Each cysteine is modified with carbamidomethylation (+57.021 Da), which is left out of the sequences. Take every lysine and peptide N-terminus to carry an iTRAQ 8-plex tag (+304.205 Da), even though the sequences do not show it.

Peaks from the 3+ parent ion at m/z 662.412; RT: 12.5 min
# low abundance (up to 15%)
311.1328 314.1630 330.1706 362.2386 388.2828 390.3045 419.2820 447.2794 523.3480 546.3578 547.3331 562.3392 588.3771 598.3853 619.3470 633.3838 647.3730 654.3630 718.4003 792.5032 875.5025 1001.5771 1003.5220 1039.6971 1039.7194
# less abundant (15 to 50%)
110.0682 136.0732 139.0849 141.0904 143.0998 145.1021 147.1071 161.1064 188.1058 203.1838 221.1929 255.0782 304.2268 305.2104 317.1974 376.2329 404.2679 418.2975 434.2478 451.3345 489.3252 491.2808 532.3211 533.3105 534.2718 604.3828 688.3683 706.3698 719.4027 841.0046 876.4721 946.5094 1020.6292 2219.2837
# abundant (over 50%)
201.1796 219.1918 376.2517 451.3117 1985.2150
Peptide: AIGGDLDGVKK 99%
Mods: only the fixed ones; Monoisotopic mass: 1984.2085 Da; Cleavages seen: 7 of 10
Peak identities:
451.31: y1
1985.22: precursor
376.25: b1
305.21: cleaved tag
489.33: b2
946.51: b7
718.40: b5
1003.52: b8
546.36: b3
1039.72: y4

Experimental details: The biological material was derived from Arachis hypogaea. Sample details: run type: fraction series; material: shell; extract: high-pH reversed-phase peptide fraction; itraq channels: mixed treatment conditions. Digest: trypsin. Instrument for these spectra: TripleTOF 5600.